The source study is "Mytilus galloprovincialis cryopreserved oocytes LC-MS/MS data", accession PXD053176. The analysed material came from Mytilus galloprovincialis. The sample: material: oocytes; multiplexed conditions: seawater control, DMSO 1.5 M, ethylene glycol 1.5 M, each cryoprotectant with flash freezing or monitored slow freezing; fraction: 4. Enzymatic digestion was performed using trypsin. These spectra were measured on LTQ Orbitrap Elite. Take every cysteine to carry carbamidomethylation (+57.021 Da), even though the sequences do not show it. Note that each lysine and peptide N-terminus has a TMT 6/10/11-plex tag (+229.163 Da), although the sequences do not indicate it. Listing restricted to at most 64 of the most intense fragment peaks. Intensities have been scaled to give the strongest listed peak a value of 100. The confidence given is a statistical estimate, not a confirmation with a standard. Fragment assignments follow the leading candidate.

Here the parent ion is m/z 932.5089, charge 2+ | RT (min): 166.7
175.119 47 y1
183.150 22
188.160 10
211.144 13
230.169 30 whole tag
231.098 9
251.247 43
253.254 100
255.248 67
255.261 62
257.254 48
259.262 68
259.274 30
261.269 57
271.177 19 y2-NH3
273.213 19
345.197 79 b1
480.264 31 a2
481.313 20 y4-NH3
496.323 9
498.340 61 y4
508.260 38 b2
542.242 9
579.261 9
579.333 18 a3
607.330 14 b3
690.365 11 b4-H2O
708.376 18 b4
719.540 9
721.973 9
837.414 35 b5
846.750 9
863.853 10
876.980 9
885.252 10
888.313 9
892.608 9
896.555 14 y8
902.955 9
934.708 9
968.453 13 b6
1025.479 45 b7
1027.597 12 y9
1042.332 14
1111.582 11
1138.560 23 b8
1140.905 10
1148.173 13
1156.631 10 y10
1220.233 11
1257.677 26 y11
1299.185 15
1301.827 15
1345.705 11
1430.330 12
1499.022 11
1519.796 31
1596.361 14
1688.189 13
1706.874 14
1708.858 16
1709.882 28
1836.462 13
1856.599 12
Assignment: DYVTEMGIVEPLLR, almost certain, 99%
Mods: only the fixed ones
Elemental formula: C81[13C]4H139N18[15N]O25S
Theoretical neutral mass: 1863.0015 Da
Matched intensity: 38%
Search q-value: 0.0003
Taxon: Mytilus galloprovincialis
Order not shown by the fragments: V9-E10, P11-L13